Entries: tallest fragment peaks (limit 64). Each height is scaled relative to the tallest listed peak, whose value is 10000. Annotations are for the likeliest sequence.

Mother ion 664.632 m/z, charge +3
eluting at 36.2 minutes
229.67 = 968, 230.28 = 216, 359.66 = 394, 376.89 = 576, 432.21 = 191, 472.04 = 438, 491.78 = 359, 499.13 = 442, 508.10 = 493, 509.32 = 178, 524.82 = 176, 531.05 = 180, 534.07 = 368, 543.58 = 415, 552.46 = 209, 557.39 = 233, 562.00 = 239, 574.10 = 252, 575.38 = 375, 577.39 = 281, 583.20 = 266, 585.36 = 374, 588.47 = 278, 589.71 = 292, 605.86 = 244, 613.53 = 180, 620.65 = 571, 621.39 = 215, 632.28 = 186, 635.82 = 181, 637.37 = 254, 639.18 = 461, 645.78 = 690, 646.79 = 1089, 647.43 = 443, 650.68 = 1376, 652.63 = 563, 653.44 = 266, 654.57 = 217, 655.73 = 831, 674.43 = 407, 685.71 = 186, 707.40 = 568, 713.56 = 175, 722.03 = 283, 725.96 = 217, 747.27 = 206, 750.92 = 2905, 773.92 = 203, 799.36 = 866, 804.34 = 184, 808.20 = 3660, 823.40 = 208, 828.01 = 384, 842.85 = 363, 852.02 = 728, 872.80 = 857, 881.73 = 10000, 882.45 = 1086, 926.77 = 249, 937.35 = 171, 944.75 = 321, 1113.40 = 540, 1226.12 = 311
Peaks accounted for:
621.39 y5
577.39 y10++
650.68 y11++
707.40 y12++
750.92 y13++
808.20 y14++
881.73 y15++
852.02 b15++
799.36 y14-H2O++
872.80 y15-H2O++
Top hit: NDFDSLM(+15.99)SGFLKDSEDR (prob. 0.99)
Modifications: oxidation on M7
Chemical formula: C83H126N22O33S
Explained intensity: 52%
Cleavages seen: 8 of 16
Source protein: S1 RNA binding domain protein (C8U37_10341, A0A2T5IPA4)
Taxon: Trichococcus patagoniensis
Observed mass: 1990.874 Da
Order taken from the database: N1-D2, S8-K12, D13-E15, D16-R17

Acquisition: Sampled organism(s): Trichococcus patagoniensis. Conditions of this sample: strain: DSM 18806T; material: cells; treatment: growth at 0 °C; extract: French press lysate, in-gel tryptic digest; fraction: gel slice d. Enzymatic digestion was performed using trypsin. Data were collected with CID fragmentation on LTQ Orbitrap. Fragment tolerance: 0.5 m/z.